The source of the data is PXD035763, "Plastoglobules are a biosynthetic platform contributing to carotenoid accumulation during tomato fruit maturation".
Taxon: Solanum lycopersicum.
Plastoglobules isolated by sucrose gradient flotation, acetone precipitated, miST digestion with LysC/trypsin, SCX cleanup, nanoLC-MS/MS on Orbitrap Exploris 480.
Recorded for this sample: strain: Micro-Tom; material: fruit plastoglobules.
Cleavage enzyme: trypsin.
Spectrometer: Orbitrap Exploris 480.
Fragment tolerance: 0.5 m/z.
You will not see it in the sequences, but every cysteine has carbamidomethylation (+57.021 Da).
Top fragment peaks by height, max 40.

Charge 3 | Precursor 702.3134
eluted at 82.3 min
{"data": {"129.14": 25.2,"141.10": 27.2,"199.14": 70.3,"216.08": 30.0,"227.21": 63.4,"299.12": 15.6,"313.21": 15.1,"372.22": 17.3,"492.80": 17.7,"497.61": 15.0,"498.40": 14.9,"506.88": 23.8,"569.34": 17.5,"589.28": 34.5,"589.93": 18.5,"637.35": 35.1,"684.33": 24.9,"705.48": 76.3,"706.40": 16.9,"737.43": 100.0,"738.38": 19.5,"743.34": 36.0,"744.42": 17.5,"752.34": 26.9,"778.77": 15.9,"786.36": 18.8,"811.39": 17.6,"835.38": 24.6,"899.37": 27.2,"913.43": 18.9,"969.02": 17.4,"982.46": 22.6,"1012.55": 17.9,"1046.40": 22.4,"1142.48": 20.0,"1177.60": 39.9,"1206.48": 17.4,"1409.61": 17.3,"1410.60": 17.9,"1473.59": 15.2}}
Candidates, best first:
- APSQTFPGLCFM[Oxidation]DSSCRK, 0.90
PTMs: oxidation on M12 | Elemental formula: C88H137N25O29S3 | Matched intensity: 32% | Bond coverage: 9 of 17 | Source protein: Flower-specific gamma-thionin-like protein/acidic protein (TPP3, Q40128) | Location: 31-48 | Taxon: Solanum lycopersicum
Peak labels:
* 129.14 = y1-18
* 141.10 = a2
* 637.35 = y5
* 737.43 = y12(2+)
* 752.34 = y6
* 778.77 = b14(2+)
* 786.36 = b8
* 899.37 = y7
* 969.02 = y16(2+)
* 1046.40 = y8
* 1206.48 = y9
* 1473.59 = y12